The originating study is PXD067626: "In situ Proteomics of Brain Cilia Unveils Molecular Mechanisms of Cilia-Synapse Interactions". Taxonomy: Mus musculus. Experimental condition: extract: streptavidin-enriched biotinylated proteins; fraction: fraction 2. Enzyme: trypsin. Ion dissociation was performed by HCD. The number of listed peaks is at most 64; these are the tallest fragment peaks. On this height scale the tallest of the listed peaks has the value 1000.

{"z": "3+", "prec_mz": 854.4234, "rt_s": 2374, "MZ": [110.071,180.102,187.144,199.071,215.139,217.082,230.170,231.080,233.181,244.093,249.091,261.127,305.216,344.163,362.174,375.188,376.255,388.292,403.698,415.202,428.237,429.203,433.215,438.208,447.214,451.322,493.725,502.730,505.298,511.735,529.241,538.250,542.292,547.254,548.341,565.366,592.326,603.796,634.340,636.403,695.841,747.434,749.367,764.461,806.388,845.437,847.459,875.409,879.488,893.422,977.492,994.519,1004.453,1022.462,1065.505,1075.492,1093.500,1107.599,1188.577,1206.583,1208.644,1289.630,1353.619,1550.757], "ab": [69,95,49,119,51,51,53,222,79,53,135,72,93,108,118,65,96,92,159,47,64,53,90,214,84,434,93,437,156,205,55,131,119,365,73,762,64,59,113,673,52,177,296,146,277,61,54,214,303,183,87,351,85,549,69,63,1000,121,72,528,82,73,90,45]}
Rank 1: (tmtpro)-AEEN(deam)GSEALM(ox)TLDDQANK(tmtpro)
ID confidence: 0.99
Other candidates: none found
PTMs: a TMTpro tag on the N-terminus, deamidation on N4, oxidation on M10 and a TMTpro tag on K18
Elemental formula: C93[13C]14H175N23[15N]4O42S
Theoretical neutral mass: 2560.2460 Da
Error: +0.9 ppm
Bonds covered: 17 of 17
Protein's organism: Mus musculus
Observed mass: 2560.248 Da
Order not fixed by the main ion series: none
Fragment matches:
451.322,y1 +K(tmtpro)
565.366,y2 +N
636.403,y3 +A
764.461,y4 +Q
879.488,y5 +D
994.519,y6 +D
1107.599,y7 +L
1208.644,y8 +T
376.255,b1 +(tmtpro)-A
505.298,b2 +E
634.340,b3 +E
749.367,b4 +N(deam)
806.388,b5 +G
893.422,b6 +S
1022.462,b7 +E
1093.500,b8 +A
1206.583,b9 +L
1353.619,b10 +M(ox)
548.341,y2-NH3
747.434,y4-NH3
977.492,y6-NH3
875.409,b6-H2O
1004.453,b7-H2O
1075.492,b8-H2O
1188.577,b9-H2O
1289.630,b10-CH4SO
1065.505,a8
187.144,internal TL-CO
199.071,internal SE-H2O
215.139,internal TL
217.082,internal SE
231.080,internal M(ox)T-H2O
244.093,internal DQ
249.091,internal M(ox)T
261.127,internal LM(ox)
344.163,internal LM(ox)T-H2O
362.174,internal LM(ox)T
433.215,internal ALM(ox)T
305.216,intact tag